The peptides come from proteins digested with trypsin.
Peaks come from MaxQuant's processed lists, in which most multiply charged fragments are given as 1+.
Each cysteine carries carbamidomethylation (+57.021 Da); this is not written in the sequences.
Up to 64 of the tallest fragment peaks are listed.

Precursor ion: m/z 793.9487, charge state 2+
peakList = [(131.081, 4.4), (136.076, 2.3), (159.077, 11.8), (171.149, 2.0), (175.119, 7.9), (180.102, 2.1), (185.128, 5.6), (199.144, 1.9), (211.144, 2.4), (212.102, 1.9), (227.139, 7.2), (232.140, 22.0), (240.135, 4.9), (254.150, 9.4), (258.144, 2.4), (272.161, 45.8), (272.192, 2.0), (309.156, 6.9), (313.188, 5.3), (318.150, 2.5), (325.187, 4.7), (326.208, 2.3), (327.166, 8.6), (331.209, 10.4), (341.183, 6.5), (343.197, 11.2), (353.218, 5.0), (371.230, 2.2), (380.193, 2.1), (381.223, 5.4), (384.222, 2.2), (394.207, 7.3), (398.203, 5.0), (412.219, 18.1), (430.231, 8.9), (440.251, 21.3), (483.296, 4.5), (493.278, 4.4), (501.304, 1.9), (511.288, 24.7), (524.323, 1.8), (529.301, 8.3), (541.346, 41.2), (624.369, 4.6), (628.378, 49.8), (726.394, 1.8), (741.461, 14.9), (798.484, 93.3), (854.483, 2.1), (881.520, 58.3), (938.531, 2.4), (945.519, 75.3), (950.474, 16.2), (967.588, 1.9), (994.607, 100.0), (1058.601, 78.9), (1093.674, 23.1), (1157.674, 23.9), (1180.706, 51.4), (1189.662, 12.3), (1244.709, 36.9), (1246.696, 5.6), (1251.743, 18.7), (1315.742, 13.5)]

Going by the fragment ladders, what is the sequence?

The 2+ precursor at m/z 793.9487 corresponds to a neutral mass of 1585.883 Da.

We read the y series from the C-terminus, starting from water plus a proton (19.018):
y1 175.119: +156.101 = R
y2 232.140: +57.021 = G
y3 331.209: +99.069 = V
y5 541.346: +210.137 = tentatively L/I + P, order unknown
y6 628.378: +87.032 = S
y7 741.461: +113.083 = L/I
y8 798.484: +57.023 = G
y9 945.519: +147.035 = M(+15.99)
y10 1058.601: +113.082 = L/I
y11 1157.674: +99.073 = V
y12 1244.709: +87.035 = S
y13 1315.742: +71.033 = A
End of the y ladder to MH+: 271.15 = an unresolved gap

b series from the N-terminal end, starting value H+ (1.007):
b2 159.077: +158.070 = tentatively A + S, or G + T, order unknown
b3 272.161: +113.084 = L/I
b4 343.197: +71.036 = A
b5 430.231: +87.034 = S
b6 529.301: +99.070 = V

Combined: <158.070>LASVLM(+15.99)GLS<210.137>VGR. These steps give only the mass of each gap. Mass does not tell L from I, so L stands for either.

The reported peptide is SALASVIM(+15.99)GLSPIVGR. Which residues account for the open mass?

Gap 158.070 -> SA (158.069)
Gap 210.137 -> PI (210.137)
Whole peptide: calculated 1585.886 Da, measured 1585.883.

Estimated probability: 0.99
Fragment matches: 131.081 a2 | 159.077 b2 | 175.119 y1 | 185.128 AL internal | 211.144 PI internal | 232.140 y2 | 240.135 ASV-H2O internal | 254.150 b3-H2O | 258.144 ASV internal | 272.161 b3 | 318.150 IM(+15.99)G internal | 325.187 b4-H2O | 331.209 y3 | 343.197 b4 | 371.230 LASV internal | 412.219 b5-H2O | 430.231 b5 | 501.304 a6 | 511.288 b6-H2O | 524.323 y5-NH3 | 529.301 b6 | 541.346 y5 | 624.369 b7-H2O | 628.378 y6 | 741.461 y7 | 798.484 y8 | 881.520 y9-CH4SO | 945.519 y9 | 994.607 y10-CH4SO | 1058.601 y10 | 1093.674 y11-CH4SO | 1157.674 y11 | 1180.706 y12-CH4SO | 1244.709 y12 | 1251.743 y13-CH4SO | 1315.742 y13